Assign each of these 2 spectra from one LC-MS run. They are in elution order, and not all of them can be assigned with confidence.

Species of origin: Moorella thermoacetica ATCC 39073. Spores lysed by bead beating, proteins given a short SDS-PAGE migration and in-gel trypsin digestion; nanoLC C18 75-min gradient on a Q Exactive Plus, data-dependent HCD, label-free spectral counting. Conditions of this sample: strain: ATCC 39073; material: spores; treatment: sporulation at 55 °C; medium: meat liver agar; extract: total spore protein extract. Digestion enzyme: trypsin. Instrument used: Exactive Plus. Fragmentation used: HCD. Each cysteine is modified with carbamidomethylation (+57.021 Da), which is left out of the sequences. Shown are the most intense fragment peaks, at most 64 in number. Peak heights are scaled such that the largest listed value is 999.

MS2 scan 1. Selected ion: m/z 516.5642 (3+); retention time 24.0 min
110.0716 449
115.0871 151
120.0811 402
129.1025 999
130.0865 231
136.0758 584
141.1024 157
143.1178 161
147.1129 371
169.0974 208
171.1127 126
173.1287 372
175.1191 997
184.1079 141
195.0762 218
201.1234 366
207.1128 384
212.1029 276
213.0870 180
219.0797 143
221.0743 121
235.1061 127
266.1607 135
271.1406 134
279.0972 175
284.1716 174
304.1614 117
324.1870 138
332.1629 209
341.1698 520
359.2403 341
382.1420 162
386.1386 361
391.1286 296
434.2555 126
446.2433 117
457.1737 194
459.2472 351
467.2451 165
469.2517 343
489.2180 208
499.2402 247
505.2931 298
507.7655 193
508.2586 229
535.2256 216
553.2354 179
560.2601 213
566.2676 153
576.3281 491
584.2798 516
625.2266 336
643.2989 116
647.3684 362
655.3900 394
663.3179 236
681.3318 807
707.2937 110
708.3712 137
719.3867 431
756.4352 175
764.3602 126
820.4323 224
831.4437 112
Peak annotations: none made
Likeliest peptide: no confident match

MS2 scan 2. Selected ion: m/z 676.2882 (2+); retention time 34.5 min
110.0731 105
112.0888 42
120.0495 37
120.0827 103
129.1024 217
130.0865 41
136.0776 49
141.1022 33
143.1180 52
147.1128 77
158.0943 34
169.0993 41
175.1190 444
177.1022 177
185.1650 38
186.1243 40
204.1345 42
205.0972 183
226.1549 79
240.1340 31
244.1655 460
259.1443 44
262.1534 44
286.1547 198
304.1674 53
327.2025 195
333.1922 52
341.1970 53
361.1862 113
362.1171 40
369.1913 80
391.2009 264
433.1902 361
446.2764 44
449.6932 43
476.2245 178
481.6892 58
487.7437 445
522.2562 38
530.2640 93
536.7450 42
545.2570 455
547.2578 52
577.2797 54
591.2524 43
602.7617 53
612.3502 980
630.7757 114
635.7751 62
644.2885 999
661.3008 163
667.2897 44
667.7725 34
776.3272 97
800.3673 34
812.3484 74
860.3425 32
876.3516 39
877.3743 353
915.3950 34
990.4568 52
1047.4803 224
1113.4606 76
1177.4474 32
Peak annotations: 175.1190 [y1+ +R] | 476.2245 [y3+ +WD] | 591.2524 [y4+ +D] | 487.7437 [y7++ +NLR] | 545.2570 [y8++ +D] | 876.3516 [b7+] | 1177.4474 [b9+ +WD] | 158.0943 [y1-NH3+] | 536.7450 [y8-NH3++] | 812.3484 [b7-CH4SO+] | 1113.4606 [b9-CH4SO+] | 120.0495 [a1+] | 644.2885 [precursor-CH4SO++] | 667.2897 [precursor-H2O++] | 667.7725 [precursor-NH3++]
Likeliest peptide: M(+15.99)DDNLRDWDR [0.75]; alternatively another sequence or form [0.25]